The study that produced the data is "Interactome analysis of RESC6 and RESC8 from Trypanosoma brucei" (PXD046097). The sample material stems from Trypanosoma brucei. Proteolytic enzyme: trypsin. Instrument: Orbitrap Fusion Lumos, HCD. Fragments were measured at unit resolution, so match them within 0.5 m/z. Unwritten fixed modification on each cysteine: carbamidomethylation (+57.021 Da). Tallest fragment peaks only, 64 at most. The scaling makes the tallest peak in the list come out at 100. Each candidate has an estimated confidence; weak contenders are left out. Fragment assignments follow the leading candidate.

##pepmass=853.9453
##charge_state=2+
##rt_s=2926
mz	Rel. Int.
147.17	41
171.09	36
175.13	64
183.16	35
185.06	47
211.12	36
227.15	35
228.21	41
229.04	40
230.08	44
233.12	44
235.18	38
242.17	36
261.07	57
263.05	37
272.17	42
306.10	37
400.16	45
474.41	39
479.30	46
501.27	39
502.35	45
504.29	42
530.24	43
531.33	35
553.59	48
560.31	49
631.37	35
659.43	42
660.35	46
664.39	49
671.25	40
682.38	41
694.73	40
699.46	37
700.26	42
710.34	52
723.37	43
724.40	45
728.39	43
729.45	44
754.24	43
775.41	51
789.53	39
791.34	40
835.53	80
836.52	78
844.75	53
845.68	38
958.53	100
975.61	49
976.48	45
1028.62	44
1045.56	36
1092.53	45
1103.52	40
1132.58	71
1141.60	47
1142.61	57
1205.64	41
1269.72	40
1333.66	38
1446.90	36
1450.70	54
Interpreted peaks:
  175.13 y1
  501.27 y4
  1092.53 y9
  1205.64 y10
  1333.66 y11
  1446.90 y12
  261.07 b2
  502.35 b4
  233.12 a2
  844.75 precursor-H2O^2+
Peptide: YPIKLEEAM(ox)DVLNR
Certainty: 99%
Modifications: oxidation on M9 | Chemical formula: C75H123N19O24S | Monoisotopic mass: 1705.8709 Da | Error: +3.0 ppm | Protein: Inosine-5'-monophosphate dehydrogenase (P50098) | Protein positions: 184-197 | Observed mass: 1705.876 Da | Order not fixed by the main ion series: Y1-P2, E6-D10, V11-N13